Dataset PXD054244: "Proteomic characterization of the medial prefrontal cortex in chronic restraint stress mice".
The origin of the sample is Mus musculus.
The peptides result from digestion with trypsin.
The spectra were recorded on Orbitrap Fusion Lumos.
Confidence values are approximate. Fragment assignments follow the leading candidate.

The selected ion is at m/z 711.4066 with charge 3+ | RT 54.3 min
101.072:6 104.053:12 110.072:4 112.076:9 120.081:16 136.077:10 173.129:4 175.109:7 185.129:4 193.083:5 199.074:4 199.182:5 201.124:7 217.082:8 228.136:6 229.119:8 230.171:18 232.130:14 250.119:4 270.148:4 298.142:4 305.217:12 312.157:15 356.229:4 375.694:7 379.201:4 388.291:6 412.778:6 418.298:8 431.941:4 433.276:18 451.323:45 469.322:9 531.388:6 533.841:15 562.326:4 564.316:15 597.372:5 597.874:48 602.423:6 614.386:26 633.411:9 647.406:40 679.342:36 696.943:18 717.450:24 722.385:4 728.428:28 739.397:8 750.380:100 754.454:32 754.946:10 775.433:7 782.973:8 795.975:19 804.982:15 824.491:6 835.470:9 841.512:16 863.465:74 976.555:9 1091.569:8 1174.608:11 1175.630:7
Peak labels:
y2+ +SS	193.083
b2++ +(tmtpro)-SK(tmtpro)	412.778
b3++ +L	469.322
b4++ +E	533.841
b5++ +Q	597.874
b6++ +V	647.406
b7++ +V	696.943
b8++ +D	754.454
b9++ +T	804.982
b9-H2O++	795.975
immonium Q	101.072
immonium M	104.053
intact tag	305.217
Assignment: (tmtpro)-SK(tmtpro)LEQVVDTM(ox)ALSS
ID confidence: 0.90
Not ruled out: none close
Calculated mass: 2131.1692 Da
Error: +13.5 ppm
Intensity explained: 26%
Protein's organism: Mus musculus
Neutral mass: 2131.198 Da